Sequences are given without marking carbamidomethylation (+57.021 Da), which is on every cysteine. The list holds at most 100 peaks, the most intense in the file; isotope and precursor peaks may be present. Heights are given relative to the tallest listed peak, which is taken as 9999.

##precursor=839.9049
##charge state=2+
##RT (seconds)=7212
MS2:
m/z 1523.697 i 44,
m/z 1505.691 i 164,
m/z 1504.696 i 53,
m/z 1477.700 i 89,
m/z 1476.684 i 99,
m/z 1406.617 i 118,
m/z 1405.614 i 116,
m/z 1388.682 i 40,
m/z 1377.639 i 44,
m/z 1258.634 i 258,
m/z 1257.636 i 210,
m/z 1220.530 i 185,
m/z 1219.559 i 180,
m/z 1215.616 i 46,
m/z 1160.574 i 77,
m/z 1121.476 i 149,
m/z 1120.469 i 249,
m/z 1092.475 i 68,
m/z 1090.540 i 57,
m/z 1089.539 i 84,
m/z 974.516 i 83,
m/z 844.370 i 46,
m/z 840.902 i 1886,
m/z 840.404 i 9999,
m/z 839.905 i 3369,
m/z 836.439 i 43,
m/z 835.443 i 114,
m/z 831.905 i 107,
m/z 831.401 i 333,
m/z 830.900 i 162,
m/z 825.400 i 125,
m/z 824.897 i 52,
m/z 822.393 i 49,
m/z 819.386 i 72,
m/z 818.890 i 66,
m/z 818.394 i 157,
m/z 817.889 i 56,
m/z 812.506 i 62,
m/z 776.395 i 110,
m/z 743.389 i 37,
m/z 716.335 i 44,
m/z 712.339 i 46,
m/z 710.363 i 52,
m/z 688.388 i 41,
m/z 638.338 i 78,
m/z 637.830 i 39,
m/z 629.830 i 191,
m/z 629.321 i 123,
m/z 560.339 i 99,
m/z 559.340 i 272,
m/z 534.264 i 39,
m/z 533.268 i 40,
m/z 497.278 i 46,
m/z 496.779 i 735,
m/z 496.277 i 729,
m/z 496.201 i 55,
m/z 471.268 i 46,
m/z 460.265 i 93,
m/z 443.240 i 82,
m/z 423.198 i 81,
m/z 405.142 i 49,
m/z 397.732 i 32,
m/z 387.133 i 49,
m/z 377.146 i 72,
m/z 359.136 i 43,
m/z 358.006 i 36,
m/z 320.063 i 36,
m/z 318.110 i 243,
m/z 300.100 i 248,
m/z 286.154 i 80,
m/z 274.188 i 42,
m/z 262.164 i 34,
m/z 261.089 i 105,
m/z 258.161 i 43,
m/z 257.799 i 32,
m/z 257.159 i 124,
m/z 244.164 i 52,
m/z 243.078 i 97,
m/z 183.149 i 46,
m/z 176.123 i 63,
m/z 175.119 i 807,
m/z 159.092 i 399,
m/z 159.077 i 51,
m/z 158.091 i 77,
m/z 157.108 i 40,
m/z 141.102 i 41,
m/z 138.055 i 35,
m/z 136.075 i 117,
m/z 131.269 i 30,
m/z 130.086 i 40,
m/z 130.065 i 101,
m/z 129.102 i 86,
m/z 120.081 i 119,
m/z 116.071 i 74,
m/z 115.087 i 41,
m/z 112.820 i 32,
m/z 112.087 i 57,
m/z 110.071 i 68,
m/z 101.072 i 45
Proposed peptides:
* (fo)-MTGSPADRFEVWVR, 85%
* anything else, 15%
Chemical formula: C74H111N21O22S | Mass error: +1.1 ppm | Bonds covered: 10 of 13 | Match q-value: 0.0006 | Protein: Meprin A subunit alpha (Mep1a, P28825) | Residues: 349-362 | Species: Mus musculus | Observed mass: 1677.795 Da | Residues whose order the peaks leave open: M1-T2, P5-D7
Assigned peaks:
112.087: R-NH3 immonium
120.081: F immonium
157.108: y1-H2O
158.091: y1-NH3
159.077: TG internal
159.092: W immonium
175.119: y1
176.123: y1 isotope
243.078: b2-H2O
257.159: y2-NH3
258.161: VW-CO internal
261.089: b2
274.188: y2
286.154: VW internal
300.100: b3-H2O
318.110: b3
377.146: a4
387.133: b4-H2O
405.142: b4
443.240: y3-NH3
460.265: y3
496.277: y7^2
496.779: y7^2 isotope
497.278: y7^2 2nd isotope
559.340: y4
560.339: y4 isotope
629.321: y10-NH3^2
637.830: y10^2
688.388: y5
716.335: PADRFE internal
830.900: p-H2O^2
831.401: p-NH3^2
831.905: p-NH3^2 isotope
835.443: y6
836.439: y6 isotope
839.905: p^2
844.370: b8
974.516: y7-NH3
1089.539: y8-NH3
1090.540: y8-NH3 isotope
1092.475: a10
1120.469: b10
1121.476: b10 isotope
1160.574: y9-NH3
1219.559: b11
1257.636: y10-NH3
1258.634: y10-NH3 isotope
1405.614: b12
1406.617: b12 isotope
1476.684: a13
1477.700: a13 isotope
1504.696: b13

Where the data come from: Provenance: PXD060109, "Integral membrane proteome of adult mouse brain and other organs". Sample from Mus musculus. Sample conditions: genotype: wild type; material: kidney; extract: integral membrane fraction (carbonate-extracted); time: adult. The digest was prepared with trypsin.